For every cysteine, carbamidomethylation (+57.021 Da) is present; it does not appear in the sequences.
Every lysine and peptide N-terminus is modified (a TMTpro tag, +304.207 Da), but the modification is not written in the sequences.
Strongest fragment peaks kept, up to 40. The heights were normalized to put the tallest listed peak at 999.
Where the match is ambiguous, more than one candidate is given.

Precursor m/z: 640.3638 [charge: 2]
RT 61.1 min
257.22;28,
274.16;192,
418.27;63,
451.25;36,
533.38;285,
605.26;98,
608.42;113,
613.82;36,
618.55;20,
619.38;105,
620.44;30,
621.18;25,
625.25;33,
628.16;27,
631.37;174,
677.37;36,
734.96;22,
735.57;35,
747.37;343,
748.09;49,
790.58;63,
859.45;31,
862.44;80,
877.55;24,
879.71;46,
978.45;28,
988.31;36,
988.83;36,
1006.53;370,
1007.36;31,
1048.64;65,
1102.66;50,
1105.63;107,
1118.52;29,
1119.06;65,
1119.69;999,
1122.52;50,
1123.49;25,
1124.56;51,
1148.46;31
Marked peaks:
274.16 y2 +VR
747.37 y7
862.44 y8 +D
418.27 b1 +L
533.38 b2 +D
677.37 b4 +SG
790.58 b5 +I
877.55 b6 +S
1006.53 b7 +E
1105.63 b8 +V
257.22 y2-NH3
859.45 b6-H2O
631.37 precursor-H2O²⁺
1007.36 b7 13C
Best hit: LDSGISEVR (confidence 99%)
Elemental formula: C48[13C]7H95N13[15N]2O19; Theoretical neutral mass: 1278.7104 Da; Explained intensity: 46%; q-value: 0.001; Protein match: Isoform 2 of Alpha-crystallin A chain (Cryaa, P24622-2); Residues: 57-65; Neutral mass: 1278.713 Da; Residues whose order the peaks leave open: S3-G4

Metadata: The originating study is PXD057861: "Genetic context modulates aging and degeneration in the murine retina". The sample was sourced from Mus musculus. Proteolytic enzyme: trypsin. For these measurements the instrument was Orbitrap Eclipse and fragmentation was done by CID. MS2 resolution: low (0.5 m/z tolerance).